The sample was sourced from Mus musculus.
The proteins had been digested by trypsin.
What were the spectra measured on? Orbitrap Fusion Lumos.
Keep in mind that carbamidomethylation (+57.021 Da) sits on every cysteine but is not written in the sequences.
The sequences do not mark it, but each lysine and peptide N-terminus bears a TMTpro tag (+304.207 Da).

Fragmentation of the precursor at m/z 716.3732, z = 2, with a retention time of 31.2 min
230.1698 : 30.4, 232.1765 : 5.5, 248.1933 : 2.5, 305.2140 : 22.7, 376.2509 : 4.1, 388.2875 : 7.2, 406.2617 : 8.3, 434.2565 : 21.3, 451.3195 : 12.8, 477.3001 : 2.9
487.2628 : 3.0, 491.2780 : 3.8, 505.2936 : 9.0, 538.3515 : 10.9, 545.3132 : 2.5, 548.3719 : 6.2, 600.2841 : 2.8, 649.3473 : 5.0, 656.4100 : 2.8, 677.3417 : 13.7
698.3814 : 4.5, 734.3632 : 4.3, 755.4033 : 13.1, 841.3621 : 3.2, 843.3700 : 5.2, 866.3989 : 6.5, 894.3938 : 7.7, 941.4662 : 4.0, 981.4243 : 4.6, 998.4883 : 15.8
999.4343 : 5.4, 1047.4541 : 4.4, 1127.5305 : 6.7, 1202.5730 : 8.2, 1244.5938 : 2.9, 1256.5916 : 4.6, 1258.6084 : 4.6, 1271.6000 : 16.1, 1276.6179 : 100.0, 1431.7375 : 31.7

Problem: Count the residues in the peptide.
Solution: 8 residues.

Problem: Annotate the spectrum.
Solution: 451.3195: y1 | 538.3515: y2 | 698.3814: y3 | 755.4033: y4 | 941.4662: y6 | 998.4883: y7 | 434.2565: b1 | 491.2780: b2 | 677.3417: b4 | 734.3632: b5 | 894.3938: b6 | 981.4243: b7 | 406.2617: a1 | 649.3473: a4 | 866.3989: a6 | 1431.7375: parent | 305.2140: whole tag

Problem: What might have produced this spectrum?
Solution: EGGEGCSK
Match probability: 99%
Next best: none found

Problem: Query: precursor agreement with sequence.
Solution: That is an error of -0.2 ppm, since the calculated m/z is 716.3733.

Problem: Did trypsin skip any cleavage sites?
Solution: None were missed.

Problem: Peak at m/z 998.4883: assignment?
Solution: The signal at m/z 998.4883 corresponds to y7, namely the last 7 residues (GGEGCSK), charge 1+.

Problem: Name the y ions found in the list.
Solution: y1, y2, y3, y4, y6 and y7.